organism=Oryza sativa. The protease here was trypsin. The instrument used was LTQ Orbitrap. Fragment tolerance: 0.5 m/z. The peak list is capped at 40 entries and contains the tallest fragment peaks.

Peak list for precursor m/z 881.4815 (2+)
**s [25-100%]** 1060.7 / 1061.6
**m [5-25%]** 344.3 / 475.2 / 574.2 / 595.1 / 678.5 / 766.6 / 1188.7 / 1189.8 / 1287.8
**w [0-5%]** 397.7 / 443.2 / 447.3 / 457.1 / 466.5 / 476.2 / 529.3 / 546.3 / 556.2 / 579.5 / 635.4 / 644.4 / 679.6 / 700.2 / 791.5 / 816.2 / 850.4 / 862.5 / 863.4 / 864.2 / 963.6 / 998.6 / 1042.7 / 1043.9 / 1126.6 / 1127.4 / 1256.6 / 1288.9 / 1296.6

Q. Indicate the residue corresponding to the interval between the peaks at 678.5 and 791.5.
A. The separation is 113.0, consistent with leucine or isoleucine (L/I) at residue mass 113.1.

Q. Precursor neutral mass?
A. 1760.948 Da = 2 × (m/z − 1.00728).

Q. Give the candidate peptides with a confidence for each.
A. MVDEVKPTALVLSFGR (confidence 99%)

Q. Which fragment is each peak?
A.
* 466.5 = y4+
* 579.5 = y5+
* 678.5 = y6+
* 791.5 = y7+
* 963.6 = y9+
* 1060.7 = y10+
* 1188.7 = y11+
* 595.1 = y11++
* 1287.8 = y12+
* 766.6 = y14++
* 816.2 = y15++
* 475.2 = b4+
* 574.2 = b5+
* 1042.7 = y10-H2O+
* 556.2 = b5-H2O+
* 546.3 = a5+
* 476.2 = b4+ isotope
* 679.6 = y6+ isotope
* 1043.9 = y10-H2O+ isotope
* 1061.6 = y10+ isotope
* 1189.8 = y11+ isotope
* 1288.9 = y12+ isotope

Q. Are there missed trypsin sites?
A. None were missed.

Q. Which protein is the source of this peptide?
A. PWWP domain-containing protein (OsJ_18835, B9FJJ1), residues 755 to 770.

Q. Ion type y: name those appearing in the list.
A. y4, y5, y6, y7, y9, y10, y11, y12, y14 and y15.

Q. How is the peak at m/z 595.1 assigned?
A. It is y11++ at m/z 595.1: the last 11 residues (KPTALVLSFGR), charge 2+.